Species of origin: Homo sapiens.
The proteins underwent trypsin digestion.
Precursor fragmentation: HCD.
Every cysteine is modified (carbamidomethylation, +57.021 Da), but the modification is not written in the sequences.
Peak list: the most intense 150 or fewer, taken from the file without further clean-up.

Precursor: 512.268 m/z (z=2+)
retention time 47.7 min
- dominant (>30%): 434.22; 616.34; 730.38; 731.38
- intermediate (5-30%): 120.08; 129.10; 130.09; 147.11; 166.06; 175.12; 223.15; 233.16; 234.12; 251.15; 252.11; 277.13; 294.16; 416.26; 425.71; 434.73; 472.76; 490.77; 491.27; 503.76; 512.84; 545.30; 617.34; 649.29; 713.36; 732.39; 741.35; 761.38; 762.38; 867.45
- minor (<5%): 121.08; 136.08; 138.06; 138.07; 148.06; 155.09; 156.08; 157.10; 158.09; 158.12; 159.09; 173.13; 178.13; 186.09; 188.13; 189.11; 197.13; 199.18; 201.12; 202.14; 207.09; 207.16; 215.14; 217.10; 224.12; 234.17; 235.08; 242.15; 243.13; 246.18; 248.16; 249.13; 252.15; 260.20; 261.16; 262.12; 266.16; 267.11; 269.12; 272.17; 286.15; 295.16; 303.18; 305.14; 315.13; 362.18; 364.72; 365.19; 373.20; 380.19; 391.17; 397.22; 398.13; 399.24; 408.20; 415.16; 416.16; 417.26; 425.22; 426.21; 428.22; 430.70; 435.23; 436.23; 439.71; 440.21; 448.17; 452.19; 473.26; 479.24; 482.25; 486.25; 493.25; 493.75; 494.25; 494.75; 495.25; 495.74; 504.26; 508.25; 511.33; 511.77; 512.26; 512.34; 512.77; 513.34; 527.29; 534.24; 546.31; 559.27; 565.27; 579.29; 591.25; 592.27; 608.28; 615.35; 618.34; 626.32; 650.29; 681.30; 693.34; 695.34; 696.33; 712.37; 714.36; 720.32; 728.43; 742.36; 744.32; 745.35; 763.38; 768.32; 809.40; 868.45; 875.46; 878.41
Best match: [Carbamyl]-IHNAELQR
Estimated probability: 99%
Alternative assignments: none
Modifications: carbamylation on the N-terminus
Chemical formula: C42H70N16O14
Share of listed intensity explained: 55%
Bond coverage: 7 of 7
From protein: Aspartate--tRNA ligase, mitochondrial (DARS2, Q6PI48)
Precursor neutral mass: 1022.521 Da
Peak annotations:
  129.10 a(1)
  157.10 b(1)
  158.09 y(1)-NH3
  175.12 y(1)
  186.09 internal-NA
  215.14 internal-EL-CO
  224.12 internal-HN-CO
  242.15 internal-LQ
  243.13 internal-EL
  252.11 internal-HN
  266.16 a(2)
  286.15 y(2)-NH3
  294.16 b(2)
  295.16 b(2) iso1
  303.18 y(2)
  315.13 internal-NAE
  391.17 b(3)-NH3
  399.24 y(3)-NH3
  408.20 b(3)
  416.26 y(3)
  417.26 y(3) iso1
  425.22 b(7) 2+
  425.71 y(7)-NH3 2+
  426.21 y(7)-NH3 2+ iso1
  434.22 y(7) 2+
  434.73 y(7) 2+ iso1
  435.23 y(7) 2+ iso2
  452.19 internal-HNAE
  503.76 precursor-NH3 2+
  504.26 precursor-NH3 2+ iso1
  527.29 y(4)-H2O
  545.30 y(4)
  546.31 y(4) iso1
  591.25 b(5)-NH3
  608.28 b(5)
  616.34 y(5)
  617.34 y(5) iso1
  712.37 y(6)-H2O
  713.36 y(6)-NH3
  714.36 y(6)-NH3 iso1
  730.38 y(6)
  731.38 y(6) iso1
  732.39 y(6) iso2
  867.45 y(7)
  868.45 y(7) iso1